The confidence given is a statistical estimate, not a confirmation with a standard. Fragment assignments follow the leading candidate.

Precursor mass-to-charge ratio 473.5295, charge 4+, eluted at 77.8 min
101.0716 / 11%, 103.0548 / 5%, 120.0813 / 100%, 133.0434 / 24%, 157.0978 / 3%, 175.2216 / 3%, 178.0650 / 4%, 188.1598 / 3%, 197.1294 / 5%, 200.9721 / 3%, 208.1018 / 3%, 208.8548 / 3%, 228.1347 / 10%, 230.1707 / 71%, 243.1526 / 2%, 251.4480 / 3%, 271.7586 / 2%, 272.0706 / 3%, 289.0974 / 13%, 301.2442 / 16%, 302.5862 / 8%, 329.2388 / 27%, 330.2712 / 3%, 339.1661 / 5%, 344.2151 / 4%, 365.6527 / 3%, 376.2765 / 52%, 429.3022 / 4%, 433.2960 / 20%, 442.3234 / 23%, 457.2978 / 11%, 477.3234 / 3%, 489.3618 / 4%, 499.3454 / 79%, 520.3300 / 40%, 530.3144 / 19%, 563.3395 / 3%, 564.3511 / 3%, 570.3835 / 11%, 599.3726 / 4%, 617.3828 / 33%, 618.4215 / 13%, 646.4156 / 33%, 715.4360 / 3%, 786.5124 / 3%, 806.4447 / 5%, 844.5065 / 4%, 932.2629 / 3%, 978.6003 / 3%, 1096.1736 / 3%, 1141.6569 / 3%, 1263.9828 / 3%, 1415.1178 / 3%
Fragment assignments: 376.2765 (y1 +K(+229.16)), 433.2960 (y2 +G), 520.3300 (y3 +S), 617.3828 (y4 +P), 844.5065 (y6 +NL), 329.2388 (b1 +(+229.16)-V), 442.3234 (b2 +L), 499.3454 (b3 +G), 646.4156 (b4 +F), 806.4447 (b5 +C(+57.02)), 599.3726 (y4-18), 301.2442 (a1), 618.4215 (a4), 228.1347 (LN internal), 289.0974 (C(+57.02)Q internal), 101.0716 (imm Q), 120.0813 (imm F), 133.0434 (imm C(cam)), 230.1707 (intact tag)
Leading candidate: (+229.16)-VLGFC(+57.02)QLNLPSGK(+229.16)
ID confidence: 99%
Alternative assignments: none
Formula: C80[13C]8H145N19[15N]2O22S
Intensity explained: 80%
Bond coverage: 10 of 12
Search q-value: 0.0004
Protein match: Sodium/potassium-transporting ATPase subunit alpha-2 (Atp1a2, Q6PIE5)
Position in protein: 549-561

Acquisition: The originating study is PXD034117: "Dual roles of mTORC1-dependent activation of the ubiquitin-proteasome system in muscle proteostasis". The sample comes from Mus musculus. Recorded for this sample: material: skeletal muscle. Digestion protease: trypsin. The spectra were recorded on Q Exactive HF.